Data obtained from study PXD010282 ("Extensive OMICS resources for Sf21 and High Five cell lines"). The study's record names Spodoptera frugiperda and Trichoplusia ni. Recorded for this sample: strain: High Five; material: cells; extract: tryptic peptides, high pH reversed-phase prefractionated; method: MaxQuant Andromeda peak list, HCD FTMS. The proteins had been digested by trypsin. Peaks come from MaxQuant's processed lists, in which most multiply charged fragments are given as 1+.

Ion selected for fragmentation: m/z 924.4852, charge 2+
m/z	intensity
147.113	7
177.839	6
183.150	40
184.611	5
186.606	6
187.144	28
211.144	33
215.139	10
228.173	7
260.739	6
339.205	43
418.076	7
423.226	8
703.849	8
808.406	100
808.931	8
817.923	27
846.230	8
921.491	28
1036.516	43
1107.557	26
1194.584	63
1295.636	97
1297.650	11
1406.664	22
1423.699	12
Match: TLPLQTSADIGSSTESLK
Confidence: very high, 99%
Molecular formula: C78H134N20O31
Monoisotopic mass: 1846.9524 Da
Share of listed intensity explained: 84%
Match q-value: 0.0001
Source protein: GTPase-activating protein (LOC113492784, A0A7E5VDD8)
Location: 995-1012
Species: Trichoplusia ni
Fragment ions:
- y8, 808.406
- y13, 1295.636
- y12, 1194.584
- internal-PLQ, 339.205
- y10, 1036.516
- internal-LP-CO, 183.150
- internal-LP, 211.144
- a2, 187.144
- y9, 921.491
- y11, 1107.557
- y14-NH3, 1406.664
- y14, 1423.699
- b2, 215.139
- y1, 147.113